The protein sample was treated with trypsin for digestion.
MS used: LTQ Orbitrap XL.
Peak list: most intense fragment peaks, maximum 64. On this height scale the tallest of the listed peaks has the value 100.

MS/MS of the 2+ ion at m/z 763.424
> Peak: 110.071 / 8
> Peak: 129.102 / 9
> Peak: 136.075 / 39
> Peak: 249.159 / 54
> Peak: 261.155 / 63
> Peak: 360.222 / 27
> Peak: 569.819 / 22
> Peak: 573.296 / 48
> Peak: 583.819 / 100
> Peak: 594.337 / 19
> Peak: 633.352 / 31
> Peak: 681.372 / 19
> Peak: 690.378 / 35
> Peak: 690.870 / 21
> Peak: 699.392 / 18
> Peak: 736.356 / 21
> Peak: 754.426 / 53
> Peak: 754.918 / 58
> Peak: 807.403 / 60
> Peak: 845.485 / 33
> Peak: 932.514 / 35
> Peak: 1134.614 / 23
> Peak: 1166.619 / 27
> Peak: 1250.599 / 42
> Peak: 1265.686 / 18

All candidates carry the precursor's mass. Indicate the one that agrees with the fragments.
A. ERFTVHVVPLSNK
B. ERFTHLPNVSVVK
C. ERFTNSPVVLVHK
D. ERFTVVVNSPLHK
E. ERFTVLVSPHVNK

E, that is, ERFTVLVSPHVNK.

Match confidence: 0.90
Annotation: 261.155: y2, 360.222: y3, 594.337: y5, 681.372: y6, 845.485: b7, 932.514: b8, 1166.619: b10, 583.819: b10(2+), 1265.686: b11, 633.352: b11(2+), 690.378: b12(2+), 129.102: y1-H2O, 754.426: parent-H2O(2+), 754.918: parent-NH3(2+), 110.071: Imm-H